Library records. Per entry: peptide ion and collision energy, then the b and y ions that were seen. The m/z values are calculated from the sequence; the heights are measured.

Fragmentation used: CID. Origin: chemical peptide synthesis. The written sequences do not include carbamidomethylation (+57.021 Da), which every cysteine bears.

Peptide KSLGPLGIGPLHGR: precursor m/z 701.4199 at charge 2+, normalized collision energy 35
216.134;1 <b2>,
232.140;8 <y2>,
329.218;3 <b3>,
369.199;10 <y3>,
375.224;1 <y7^2>,
386.240;7 <b4>,
403.735;3 <y8^2>,
460.782;1 <b10^2>,
482.283;2 <y4>,
483.293;3 <b5>,
508.804;12 <y10^2>,
537.314;16 <y11^2>,
579.336;29 <y5>,
585.853;4 <b12^2>,
593.856;32 <y12^2>,
596.377;13 <b6>,
614.364;4 <b13^2>,
636.358;100 <y6>,
637.372;85 <y13^2>,
653.398;9 <b7>,
749.442;25 <y7>,
766.482;24 <b8>,
806.463;56 <y8>,
823.504;8 <b9>,
919.547;6 <y9>,
920.556;4 <b10>,
1016.600;43 <y10>,
1033.641;6 <b11>,
1073.621;41 <y11>,
1170.699;11 <b12>,
1186.705;14 <y12>,
1227.721;4 <b13>,
1273.738;11 <y13>

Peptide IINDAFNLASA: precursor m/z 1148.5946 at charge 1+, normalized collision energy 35
527.282;2 <b5>,
622.320;3 <y6>,
674.351;11 <b6>,
693.357;2 <y7>,
788.394;16 <b7>,
808.384;4 <y8>,
901.478;73 <b8>,
922.427;7 <y9>,
972.515;100 <b9>,
1035.510;10 <y10>,
1059.547;57 <b10>

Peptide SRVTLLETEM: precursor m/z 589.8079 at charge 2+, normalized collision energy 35
244.140;11 <b2>,
279.101;13 <y2>,
335.716;1 <b6^2>,
343.209;7 <b3>,
380.149;41 <y3>,
400.237;3 <b7^2>,
444.257;23 <b4>,
450.761;13 <b8^2>,
509.191;47 <y4>,
515.282;100 <b9^2>,
557.341;65 <b5>,
622.275;21 <y5>,
670.425;92 <b6>,
735.359;9 <y6>,
799.467;85 <b7>,
836.407;4 <y7>,
900.515;41 <b8>,
935.475;9 <y8>,
1029.557;65 <b9>

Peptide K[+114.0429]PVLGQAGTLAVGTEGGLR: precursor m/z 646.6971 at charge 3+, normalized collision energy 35
288.203;3 <y2>,
345.224;8 <y3>,
369.219;2 <b6^2>,
394.717;4 <y8^2>,
402.246;29 <y4>,
430.235;2 <y9^2>,
439.266;2 <b3>,
483.772;5 <b9^2>,
486.777;5 <y10^2>,
531.289;37 <y5>,
537.301;5 <y11^2>,
540.314;29 <b10^2>,
552.350;6 <b4>,
575.833;70 <b11^2>,
601.330;3 <y13^2>,
609.372;4 <b5>,
625.367;100 <b12^2>,
632.336;33 <y6>,
653.878;2 <b13^2>,
689.358;94 <y7>,
693.870;1 <y15^2>,
704.401;10 <b14^2>,
737.430;5 <b6>,
768.923;43 <b15^2>,
788.426;39 <y8>,
797.433;15 <b16^2>,
808.468;2 <b7>,
825.944;9 <b17^2>,
848.473;3 <y18^2>,
859.463;23 <y9>,
865.489;2 <b8>,
882.486;14 <b18^2>,
966.537;4 <b9>,
972.547;2 <y10>,
1073.595;2 <y11>,
1079.621;2 <b10>,
1150.658;3 <b11>

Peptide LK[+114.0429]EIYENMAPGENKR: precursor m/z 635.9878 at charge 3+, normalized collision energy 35
243.140;3 <b3^2>,
350.690;24 <y6^2>,
356.229;6 <b2>,
386.209;7 <y7^2>,
417.257;3 <y3>,
445.735;1 <b6^2>,
451.729;1 <y8^2>,
485.272;8 <b3>,
502.756;10 <b7^2>,
508.751;6 <y9^2>,
546.299;4 <y4>,
568.276;14 <b8^2>,
573.272;4 <y10^2>,
598.356;24 <b4>,
603.321;14 <y5>,
654.804;6 <y11^2>,
700.374;100 <y6>,
711.346;18 <y12^2>,
745.353;1 <b12^2>,
761.419;6 <b5>,
771.411;16 <y7>,
775.867;48 <y13^2>,
890.462;6 <b6>,
896.936;8 <y14^2>,
902.451;3 <y8>,
1004.505;13 <b7>,
1016.494;1 <y9>,
1135.545;3 <b8>,
1206.582;6 <b9>

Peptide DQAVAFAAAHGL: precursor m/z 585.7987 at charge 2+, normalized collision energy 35
189.123;2 <y2>,
244.093;18 <b2>,
315.130;31 <b3>,
326.182;11 <y3>,
379.203;1 <y8^2>,
397.219;20 <y4>,
414.198;47 <b4>,
464.256;2 <y10^2>,
468.257;31 <y5>,
485.235;19 <b5>,
491.741;16 <b10^2>,
520.251;100 <b11^2>,
528.285;5 <y11^2>,
539.294;21 <y6>,
632.304;10 <b6>,
686.362;36 <y7>,
703.341;17 <b7>,
757.399;93 <y8>,
774.378;15 <b8>,
845.415;12 <b9>,
856.468;24 <y9>,
927.505;31 <y10>,
982.474;7 <b10>,
1039.496;5 <b11>

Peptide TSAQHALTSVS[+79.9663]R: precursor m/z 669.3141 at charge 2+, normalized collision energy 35
260.124;5 <b3>,
298.643;3 <b6^2>,
342.117;17 <y2>,
355.185;5 <b7^2>,
371.678;13 <y6^2>,
388.183;22 <b4>,
405.709;3 <b8^2>,
407.197;3 <y7^2>,
441.186;9 <y3>,
449.225;4 <b9^2>,
475.726;14 <y8^2>,
498.759;9 <b10^2>,
525.242;47 <b5>,
528.218;25 <y4>,
539.756;17 <y9^2>,
575.274;100 <y10^2>,
582.258;22 <b11^2>,
596.279;68 <b6>,
618.790;17 <y11^2>,
629.265;53 <y5>,
709.363;56 <b7>,
742.349;26 <y6>,
810.410;38 <b8>,
813.387;31 <y7>,
897.442;13 <b9>,
950.445;24 <y8>,
996.511;15 <b10>,
1078.504;1 <y9>,
1163.509;7 <b11>

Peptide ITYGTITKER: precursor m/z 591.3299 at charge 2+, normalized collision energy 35
175.119;3 <y1>,
215.139;7 <b2>,
304.162;5 <y2>,
374.222;2 <y6^2>,
402.732;6 <y7^2>,
432.257;7 <y3>,
435.224;2 <b4>,
484.264;100 <y8^2>,
533.304;22 <y4>,
534.788;51 <y9^2>,
536.271;3 <b5>,
646.388;15 <y5>,
649.356;1 <b6>,
747.436;11 <y6>,
804.457;35 <y7>,
878.498;1 <b8>,
967.521;41 <y8>,
1007.541;7 <b9>,
1068.568;4 <y9>

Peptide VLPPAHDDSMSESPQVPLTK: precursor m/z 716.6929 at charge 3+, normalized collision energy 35
213.160;4 <b2>,
248.160;3 <y2>,
343.216;2 <y6^2>,
391.742;18 <y7^2>,
407.265;1 <b4>,
423.211;1 <b8^2>,
435.258;8 <y8^2>,
458.297;38 <y4>,
543.295;3 <y10^2>,
557.366;6 <y5>,
615.361;2 <b6>,
640.285;43 <b12^2>,
652.332;5 <y12^2>,
683.801;26 <b13^2>,
685.424;4 <y6>,
709.845;3 <y13^2>,
730.388;1 <b7>,
732.327;6 <b14^2>,
782.477;25 <y7>,
796.357;7 <b15^2>,
835.888;1 <y15^2>,
845.891;48 <b16^2>,
869.509;8 <y8>,
871.407;4 <y16^2>,
894.417;1 <b17^2>,
919.933;4 <y17^2>,
950.959;4 <b18^2>,
968.459;100 <y18^2>,
998.552;3 <y9>,
1001.483;15 <b19^2>,
1063.488;3 <b10>,
1085.584;2 <y10>,
1279.562;2 <b12>,
1366.594;4 <b13>

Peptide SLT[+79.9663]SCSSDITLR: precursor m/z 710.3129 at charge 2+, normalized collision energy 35
201.123;4 <b2>,
288.203;16 <y2>,
352.701;2 <y6^2>,
382.137;10 <b3>,
389.251;47 <y3>,
396.217;2 <y7^2>,
469.169;7 <b4>,
476.232;7 <y8^2>,
502.335;25 <y4>,
519.748;11 <y9^2>,
610.255;100 <y10^2>,
617.362;28 <y5>,
629.200;11 <b5>,
666.797;12 <y11^2>,
704.394;12 <y6>,
716.232;15 <b6>,
791.426;44 <y7>,
803.264;10 <b7>,
918.291;11 <b8>,
951.456;38 <y8>,
1031.375;6 <b9>,
1038.488;25 <y9>,
1132.423;3 <b10>,
1219.502;20 <y10>,
1245.507;4 <b11>

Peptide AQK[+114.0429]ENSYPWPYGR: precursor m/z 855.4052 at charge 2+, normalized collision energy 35
395.204;2 <y3>,
442.241;6 <b3>,
492.257;63 <y4>,
571.283;5 <b4>,
609.781;1 <b9^2>,
634.788;1 <y10^2>,
678.336;7 <y5>,
685.326;4 <b5>,
755.857;25 <y11^2>,
768.349;3 <b12^2>,
772.358;6 <b6>,
775.389;100 <y6>,
819.887;7 <y12^2>,
935.422;45 <b7>,
938.452;12 <y7>,
1025.484;10 <y8>,
1032.474;5 <b8>,
1139.527;14 <y9>,
1218.554;39 <b9>,
1268.569;11 <y10>,
1315.607;2 <b10>,
1478.670;8 <b11>,
1510.707;2 <y11>,
1535.691;2 <b12>

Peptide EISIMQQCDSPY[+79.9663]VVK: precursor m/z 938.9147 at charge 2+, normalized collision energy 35
330.166;2 <b3>,
345.250;8 <y3>,
443.250;12 <b4>,
444.199;2 <y7^2>,
574.291;8 <b5>,
588.279;8 <y4>,
652.273;11 <y10^2>,
685.332;100 <y5>,
702.349;9 <b6>,
717.793;35 <y11^2>,
772.364;87 <y6>,
774.335;36 <y12^2>,
817.851;60 <y13^2>,
830.408;20 <b7>,
874.393;2 <y14^2>,
887.391;31 <y7>,
990.438;5 <b8>,
1047.422;37 <y8>,
1105.465;21 <b9>,
1175.480;18 <y9>,
1192.497;20 <b10>,
1289.550;2 <b11>,
1303.539;4 <y10>,
1434.579;52 <y11>,
1532.580;7 <b12>,
1547.663;2 <y12>,
1631.648;7 <b13>,
1634.695;3 <y13>,
1730.717;14 <b14>

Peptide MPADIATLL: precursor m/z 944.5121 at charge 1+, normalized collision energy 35
415.165;8 <b4>,
417.271;4 <y4>,
528.249;16 <b5>,
530.355;16 <y5>,
599.286;19 <b6>,
645.382;4 <y6>,
700.333;33 <b7>,
716.419;1 <y7>,
813.472;100 <y8>